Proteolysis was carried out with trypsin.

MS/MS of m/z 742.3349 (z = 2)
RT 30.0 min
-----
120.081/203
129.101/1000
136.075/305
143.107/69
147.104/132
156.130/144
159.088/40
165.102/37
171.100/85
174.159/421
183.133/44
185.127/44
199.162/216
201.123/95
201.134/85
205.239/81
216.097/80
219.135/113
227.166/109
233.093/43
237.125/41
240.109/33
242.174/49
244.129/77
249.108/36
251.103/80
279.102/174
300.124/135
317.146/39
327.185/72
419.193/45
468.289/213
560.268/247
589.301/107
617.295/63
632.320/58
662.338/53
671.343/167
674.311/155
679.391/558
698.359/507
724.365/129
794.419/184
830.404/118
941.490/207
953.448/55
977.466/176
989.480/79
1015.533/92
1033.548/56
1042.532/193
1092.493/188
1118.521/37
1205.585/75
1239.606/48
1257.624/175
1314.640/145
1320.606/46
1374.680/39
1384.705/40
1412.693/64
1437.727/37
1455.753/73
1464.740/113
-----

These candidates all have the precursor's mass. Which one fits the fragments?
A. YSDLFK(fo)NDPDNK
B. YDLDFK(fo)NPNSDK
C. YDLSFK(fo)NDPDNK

YDLDFK(fo)NPNSDK, choice B.

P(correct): 90%
Assignments: 129.101 is y1-H2O+, 136.075 is imm(Y), 560.268 is y5+, 120.081 is imm(F), 1092.493 is y9+, 977.466 is y8+, 279.102 is b2+, 674.311 is y6+, 830.404 is y7+, 251.103 is a2+, 244.129 is y2-H2O+, 1205.585 is y10+, 1320.606 is y11+, 419.193 is internal-DFK(fo)